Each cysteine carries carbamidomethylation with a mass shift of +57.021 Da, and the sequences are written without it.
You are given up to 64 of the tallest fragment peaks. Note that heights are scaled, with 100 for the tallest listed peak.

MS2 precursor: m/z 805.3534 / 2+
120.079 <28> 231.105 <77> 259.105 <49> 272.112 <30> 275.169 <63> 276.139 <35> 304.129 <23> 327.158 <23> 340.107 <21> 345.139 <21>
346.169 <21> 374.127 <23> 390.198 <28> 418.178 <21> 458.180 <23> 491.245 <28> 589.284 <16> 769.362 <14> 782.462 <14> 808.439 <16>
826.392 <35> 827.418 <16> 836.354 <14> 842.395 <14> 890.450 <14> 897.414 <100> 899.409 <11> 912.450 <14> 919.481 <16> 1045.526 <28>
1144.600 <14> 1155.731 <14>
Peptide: EFDSSFAGFMTDGAK
Probability: 0.90
Precursor error: +9.7 ppm; Matched intensity: 45%; Neutral mass: 1608.692 Da
Fragment annotation:
275.169 y3
390.198 y4
491.245 y5
769.362 y7
826.392 y8
897.414 y9
259.105 b2-H2O
374.127 b3-H2O
345.139 int. TDGA
120.079 Imm-F

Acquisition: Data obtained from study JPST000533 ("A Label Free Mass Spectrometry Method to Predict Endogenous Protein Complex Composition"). Material from Arabidopsis thaliana was analysed. Digestion was done with trypsin.